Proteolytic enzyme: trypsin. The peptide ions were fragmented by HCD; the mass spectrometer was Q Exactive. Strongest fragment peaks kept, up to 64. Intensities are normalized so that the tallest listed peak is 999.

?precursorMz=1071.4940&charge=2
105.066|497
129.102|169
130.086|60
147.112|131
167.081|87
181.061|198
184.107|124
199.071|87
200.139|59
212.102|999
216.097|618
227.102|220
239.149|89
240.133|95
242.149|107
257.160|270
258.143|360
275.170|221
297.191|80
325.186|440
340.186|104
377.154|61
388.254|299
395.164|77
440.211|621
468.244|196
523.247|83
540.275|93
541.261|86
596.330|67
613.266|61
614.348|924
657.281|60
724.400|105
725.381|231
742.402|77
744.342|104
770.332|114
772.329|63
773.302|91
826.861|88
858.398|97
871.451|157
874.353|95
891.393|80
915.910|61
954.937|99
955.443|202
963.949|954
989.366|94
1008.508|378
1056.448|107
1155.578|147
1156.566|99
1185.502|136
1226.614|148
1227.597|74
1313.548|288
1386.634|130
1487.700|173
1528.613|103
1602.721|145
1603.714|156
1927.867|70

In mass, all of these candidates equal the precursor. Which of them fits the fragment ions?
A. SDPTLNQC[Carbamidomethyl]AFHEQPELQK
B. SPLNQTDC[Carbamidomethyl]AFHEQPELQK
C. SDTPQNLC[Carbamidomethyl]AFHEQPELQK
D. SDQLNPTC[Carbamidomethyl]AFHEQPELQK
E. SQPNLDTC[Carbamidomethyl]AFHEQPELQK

E
Ion matches (b and y): 10 for A, 12 for B, 10 for C, 12 for D and 17 for E.

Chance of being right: 99%
Fragment matches:
129.102 y1-H2O
130.086 y1-NH3
147.112 y1
184.107 internal PN-CO
199.071 b2-NH3
212.102 internal PN
216.097 b2
227.102 internal PE
242.149 internal LQ
257.160 y2-H2O
258.143 y2-NH3
275.170 y2
325.186 internal PNL
340.186 internal PEL
377.154 internal HEQ-H2O
388.254 y3
395.164 internal HEQ
440.211 internal PNLD
468.244 internal QPEL
523.247 b5-NH3
540.275 b5
541.261 internal PNLDT
596.330 y5-H2O
614.348 y5
724.400 y6-H2O
725.381 y6-NH3
742.402 y6
744.342 y12++
858.398 y14++
871.451 y7
954.937 y16-H2O++
955.443 y16-NH3++
963.949 y16++
1008.508 y8
1155.578 y9
1226.614 y10
1386.634 y11
1487.700 y12
1602.721 y13
1603.714 y13 isotope